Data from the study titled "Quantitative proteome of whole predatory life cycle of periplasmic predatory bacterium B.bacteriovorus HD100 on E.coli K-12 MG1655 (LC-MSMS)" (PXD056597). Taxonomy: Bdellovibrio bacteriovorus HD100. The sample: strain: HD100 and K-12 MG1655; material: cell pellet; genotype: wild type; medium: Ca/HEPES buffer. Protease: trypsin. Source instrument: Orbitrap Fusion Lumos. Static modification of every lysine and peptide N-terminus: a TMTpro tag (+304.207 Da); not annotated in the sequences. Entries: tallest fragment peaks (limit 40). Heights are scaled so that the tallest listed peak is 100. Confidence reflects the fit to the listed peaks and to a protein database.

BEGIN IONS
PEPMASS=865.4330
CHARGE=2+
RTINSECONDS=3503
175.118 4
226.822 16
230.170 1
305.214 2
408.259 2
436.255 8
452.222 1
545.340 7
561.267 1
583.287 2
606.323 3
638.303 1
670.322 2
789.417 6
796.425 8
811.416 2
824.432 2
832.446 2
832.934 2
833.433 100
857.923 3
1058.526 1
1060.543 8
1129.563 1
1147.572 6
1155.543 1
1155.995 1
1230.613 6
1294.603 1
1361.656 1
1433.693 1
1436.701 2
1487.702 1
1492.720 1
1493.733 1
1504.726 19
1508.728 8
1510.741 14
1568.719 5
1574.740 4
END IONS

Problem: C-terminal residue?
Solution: Residue: arginine (R).

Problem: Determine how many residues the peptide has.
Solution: The peptide is 13 residues long.

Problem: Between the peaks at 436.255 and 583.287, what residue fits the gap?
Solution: The observed gap, 147.032, agrees with the residue mass of methionine (M) with oxidation, 147.035.

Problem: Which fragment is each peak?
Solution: 175.118 [y1], 545.340 [y5], 832.446 [y8], 1060.543 [y10], 1147.572 [y11], 1294.603 [y12], 436.255 [b1], 583.287 [b2], 670.322 [b3], 1129.563 [y11-H2O], 1230.613 [y12-CH4SO], 606.323 [b3-CH4SO], 408.259 [a1], 833.433 [precursor-CH4SO++], 305.214 [intact tag]

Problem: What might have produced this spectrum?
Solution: MM[Oxidation]SPMSAEATVVR [confident]

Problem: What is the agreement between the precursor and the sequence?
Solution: Theoretical m/z = 865.4339, thus error = -1.1 ppm.

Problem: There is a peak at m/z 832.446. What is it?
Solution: m/z 832.446: y8, the last 8 residues (SAEATVVR), charge 1+.

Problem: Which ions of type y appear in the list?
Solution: y1, y5, y8, y10, y11 and y12.